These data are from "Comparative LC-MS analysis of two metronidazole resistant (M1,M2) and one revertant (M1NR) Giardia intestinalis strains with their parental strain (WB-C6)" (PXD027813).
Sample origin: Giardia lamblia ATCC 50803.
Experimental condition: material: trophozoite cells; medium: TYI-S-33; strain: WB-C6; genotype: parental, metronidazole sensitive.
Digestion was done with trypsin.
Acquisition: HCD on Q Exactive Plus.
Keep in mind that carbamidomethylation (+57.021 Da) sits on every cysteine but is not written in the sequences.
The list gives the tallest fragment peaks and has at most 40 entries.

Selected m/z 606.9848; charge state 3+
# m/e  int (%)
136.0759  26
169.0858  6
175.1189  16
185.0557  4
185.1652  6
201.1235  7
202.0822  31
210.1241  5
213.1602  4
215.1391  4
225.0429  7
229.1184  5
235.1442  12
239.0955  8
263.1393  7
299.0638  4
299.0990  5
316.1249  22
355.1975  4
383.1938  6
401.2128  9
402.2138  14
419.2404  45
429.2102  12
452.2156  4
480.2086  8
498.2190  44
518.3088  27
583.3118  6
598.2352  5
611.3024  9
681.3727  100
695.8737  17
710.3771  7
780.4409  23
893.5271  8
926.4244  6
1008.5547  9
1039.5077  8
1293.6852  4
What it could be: {"SNNLPN(+0.98)GLDLVYVPFR": "95%"}
Modified residues: deamidation on N6
Formula: C83H127N21O25
Calculated mass: 1817.9312 Da
Error: +0.8 ppm
Matched intensity: 89%
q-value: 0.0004
Residues the ladder does not order: S1-N2, N6-L8, P14-F15
Interpreted peaks:
y5	681.3727
y3	419.2404
int(PN(+0.98)GLD)	498.2190
b2	202.0822
y4	518.3088
imm Y	136.0759
y6	780.4409
b3	316.1249
y12++	695.8737
y1	175.1189
y3-NH3	402.2138
int(VY-CO)	235.1442
b4	429.2102
a4	401.2128
int(PN(+0.98)GLDL)	611.3024
y8	1008.5547
y7	893.5271
b10	1039.5077
int(VY)	263.1393
int(LD-CO)	201.1235
int(LPN(+0.98)G)	383.1938
b9	926.4244
int(LV-CO)	185.1652
y3++	210.1241
b3-NH3	299.0990
int(LD)	229.1184
int(LV)	213.1602
b2-NH3	185.0557
y11	1293.6852